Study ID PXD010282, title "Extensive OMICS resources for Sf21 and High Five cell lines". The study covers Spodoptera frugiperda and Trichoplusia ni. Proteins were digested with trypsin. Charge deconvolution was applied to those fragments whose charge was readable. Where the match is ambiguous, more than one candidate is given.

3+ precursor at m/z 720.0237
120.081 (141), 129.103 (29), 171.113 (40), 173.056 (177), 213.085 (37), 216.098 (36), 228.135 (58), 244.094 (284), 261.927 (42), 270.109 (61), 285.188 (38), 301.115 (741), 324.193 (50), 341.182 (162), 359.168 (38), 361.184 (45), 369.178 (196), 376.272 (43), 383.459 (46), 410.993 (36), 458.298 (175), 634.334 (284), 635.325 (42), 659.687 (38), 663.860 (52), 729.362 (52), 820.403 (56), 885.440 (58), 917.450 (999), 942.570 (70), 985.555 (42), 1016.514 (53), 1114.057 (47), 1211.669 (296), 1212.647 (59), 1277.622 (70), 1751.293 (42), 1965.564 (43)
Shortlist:
#1 (+43.01)-EAGIPDGVVNFVPADGPTFGR (prob. 0.30)
#2 (+43.01)-EAGLPDGVVNFVPADGPTFGR (prob. 0.05)
Fragment matches (top candidate):
y(6)	634.334
y(8)	820.403
y(9)	917.450
y(10)	1016.514
y(12)	1277.622
b(1)	173.056
b(2)	244.094
b(3)	301.115
a(2)	216.098
int GI	171.113
int PDG	270.109
int PDGV	369.178
imm(F)	120.081